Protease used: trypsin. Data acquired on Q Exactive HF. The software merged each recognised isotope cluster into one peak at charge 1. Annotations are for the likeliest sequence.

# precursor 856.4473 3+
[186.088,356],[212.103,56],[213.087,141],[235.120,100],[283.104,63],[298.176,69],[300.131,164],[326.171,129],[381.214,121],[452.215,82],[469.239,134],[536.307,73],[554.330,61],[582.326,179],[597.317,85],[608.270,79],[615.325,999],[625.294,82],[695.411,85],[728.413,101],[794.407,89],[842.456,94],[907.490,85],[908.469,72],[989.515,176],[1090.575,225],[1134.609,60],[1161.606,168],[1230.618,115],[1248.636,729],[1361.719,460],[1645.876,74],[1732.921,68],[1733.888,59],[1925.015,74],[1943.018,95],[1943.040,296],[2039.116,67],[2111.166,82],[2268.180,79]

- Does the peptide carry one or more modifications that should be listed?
  The answer is no.

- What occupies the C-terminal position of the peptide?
  K (lysine).

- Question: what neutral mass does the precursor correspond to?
  2566.320 Da, which is the difference m/z − 1.00728 multiplied by 3.

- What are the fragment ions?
  381.21: y3, 615.33: y5, 728.41: y6, 842.46: y7, 989.52: y8, 1090.58: y9, 1161.61: y10, 1248.64: y11, 1361.72: y12, 1645.88: y15, 1732.92: y16, 1943.04: y18, 2268.18: y21, 1134.61: y21^2, 186.09: b2, 300.13: b3, 625.29: b6, 597.32: y5-H2O, 1230.62: y11-H2O, 1925.02: y18-H2O, 2039.12: y19-NH3, 283.10: b3-NH3, 608.27: b6-NH3, 212.10: internal NP, 213.09: internal PD, 235.12: internal PH, 298.18: internal PLS, 326.17: internal PDL, 469.24: internal PLSGN, 536.31: internal PDLPL, 582.33: internal PLSGNI

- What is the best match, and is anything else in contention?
  NANPDLPLSGNIISATFNIPHSFK
Confidence in the match: 99%

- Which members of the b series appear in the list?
  b2, b3 and b6.

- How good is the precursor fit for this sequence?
  Using the theoretical m/z of 856.4466, one obtains an error of +0.8 ppm.

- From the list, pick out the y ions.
  y3, y5, y6, y7, y8, y9, y10, y11, y12, y15, y16, y18 and y21.

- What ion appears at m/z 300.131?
  m/z 300.131: b3, the first 3 residues (NAN), charge 1+.